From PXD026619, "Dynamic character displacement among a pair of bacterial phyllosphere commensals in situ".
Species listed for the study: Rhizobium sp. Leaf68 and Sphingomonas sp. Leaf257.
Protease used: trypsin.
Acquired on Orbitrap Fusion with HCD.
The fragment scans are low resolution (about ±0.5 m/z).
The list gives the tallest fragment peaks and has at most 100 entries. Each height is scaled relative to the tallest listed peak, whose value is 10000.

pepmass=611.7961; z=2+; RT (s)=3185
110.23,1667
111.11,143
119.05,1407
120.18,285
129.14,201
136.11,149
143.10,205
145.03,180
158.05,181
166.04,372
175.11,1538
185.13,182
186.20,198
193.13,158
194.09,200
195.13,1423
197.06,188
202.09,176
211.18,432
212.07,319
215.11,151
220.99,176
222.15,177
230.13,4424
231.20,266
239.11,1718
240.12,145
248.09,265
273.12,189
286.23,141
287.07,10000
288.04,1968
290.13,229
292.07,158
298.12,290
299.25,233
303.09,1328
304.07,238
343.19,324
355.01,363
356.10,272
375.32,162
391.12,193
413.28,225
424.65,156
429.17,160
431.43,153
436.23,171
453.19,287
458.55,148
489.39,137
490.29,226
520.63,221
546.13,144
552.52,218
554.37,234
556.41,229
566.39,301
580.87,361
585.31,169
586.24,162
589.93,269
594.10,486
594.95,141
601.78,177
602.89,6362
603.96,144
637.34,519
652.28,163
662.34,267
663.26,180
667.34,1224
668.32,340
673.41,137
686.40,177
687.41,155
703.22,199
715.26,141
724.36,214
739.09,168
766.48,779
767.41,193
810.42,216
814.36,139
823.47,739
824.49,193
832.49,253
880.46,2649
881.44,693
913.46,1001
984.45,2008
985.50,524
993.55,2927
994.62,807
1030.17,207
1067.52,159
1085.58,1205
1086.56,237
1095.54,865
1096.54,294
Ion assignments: 175.11 y1 +R | 290.13 y2 +D | 490.29 y4 +VT | 637.34 y5 +F | 766.48 y6 +E | 913.46 y7 +F | 984.45 y8 +A | 1085.58 y9 +T | 239.11 b2 +HT | 832.49 b7 | 211.18 a2 | 602.89 prec-H2O 2+ | 767.41 y6 isotope | 985.50 y8 isotope | 1086.56 y9 isotope
Peptide call: HTAFEFVTDR
Conf.: confident
Mods: none; Calculated mass: 1221.5778 Da; Error: -0.2 ppm; Bond coverage: 9 of 9; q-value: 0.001; Neutral mass: 1221.578 Da; Residues the ladder does not order: none